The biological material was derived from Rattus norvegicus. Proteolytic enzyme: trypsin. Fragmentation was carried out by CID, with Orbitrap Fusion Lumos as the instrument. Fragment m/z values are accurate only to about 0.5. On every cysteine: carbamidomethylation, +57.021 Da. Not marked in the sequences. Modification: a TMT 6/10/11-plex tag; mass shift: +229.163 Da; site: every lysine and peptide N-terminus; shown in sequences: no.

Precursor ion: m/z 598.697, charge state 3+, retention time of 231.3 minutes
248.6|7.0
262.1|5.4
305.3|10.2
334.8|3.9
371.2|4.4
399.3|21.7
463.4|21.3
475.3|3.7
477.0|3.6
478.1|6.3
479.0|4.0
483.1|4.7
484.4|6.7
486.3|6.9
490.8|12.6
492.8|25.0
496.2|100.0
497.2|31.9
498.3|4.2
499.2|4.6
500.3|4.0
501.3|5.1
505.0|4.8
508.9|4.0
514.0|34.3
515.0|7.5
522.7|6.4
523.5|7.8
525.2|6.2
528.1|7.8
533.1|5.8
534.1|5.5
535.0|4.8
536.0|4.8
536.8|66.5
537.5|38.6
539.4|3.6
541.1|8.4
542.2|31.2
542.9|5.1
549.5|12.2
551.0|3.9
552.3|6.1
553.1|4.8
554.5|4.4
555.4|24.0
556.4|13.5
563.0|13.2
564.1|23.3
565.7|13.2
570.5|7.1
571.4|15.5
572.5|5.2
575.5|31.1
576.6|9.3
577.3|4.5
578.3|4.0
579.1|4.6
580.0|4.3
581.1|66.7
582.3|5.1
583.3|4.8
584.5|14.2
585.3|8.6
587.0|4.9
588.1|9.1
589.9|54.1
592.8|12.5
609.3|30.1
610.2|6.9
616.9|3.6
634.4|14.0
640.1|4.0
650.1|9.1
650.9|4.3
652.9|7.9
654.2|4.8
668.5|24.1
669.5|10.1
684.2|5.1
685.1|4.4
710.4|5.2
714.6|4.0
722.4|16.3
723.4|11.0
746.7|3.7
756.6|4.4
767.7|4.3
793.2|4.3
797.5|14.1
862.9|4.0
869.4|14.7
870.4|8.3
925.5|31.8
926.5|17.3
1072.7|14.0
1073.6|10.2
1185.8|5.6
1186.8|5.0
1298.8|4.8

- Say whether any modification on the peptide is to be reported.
  Nope.

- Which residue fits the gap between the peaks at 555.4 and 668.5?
  A residue mass of 113.1, that of leucine or isoleucine (L/I), matches the observed gap of 113.1.

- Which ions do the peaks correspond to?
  {"262.1": "y2", "496.2": "y4", "609.3": "y5", "305.3": "y5++", "722.4": "y6", "869.4": "y7", "499.2": "y8++", "564.1": "y9++", "555.4": "b3", "668.5": "b4", "797.5": "b5", "925.5": "b6", "463.4": "b6++", "1072.7": "b7", "536.8": "b7++", "1185.8": "b8", "1298.8": "b9", "650.1": "b9++", "584.5": "b8-H2O++", "399.3": "y3 or b5++", "490.8": "y8-NH3++ or y8-H2O++", "592.8": "parent-H2O+++", "497.2": "y4 isotope", "610.2": "y5 isotope", "669.5": "b4 isotope", "870.4": "y7 isotope", "926.5": "b6 isotope", "1073.6": "b7 isotope", "1186.8": "b8 isotope"}

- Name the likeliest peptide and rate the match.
  VLLLEQFLLPHSR 0.99

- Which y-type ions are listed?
  y2, y4, y5, y6, y7, y8 and y9.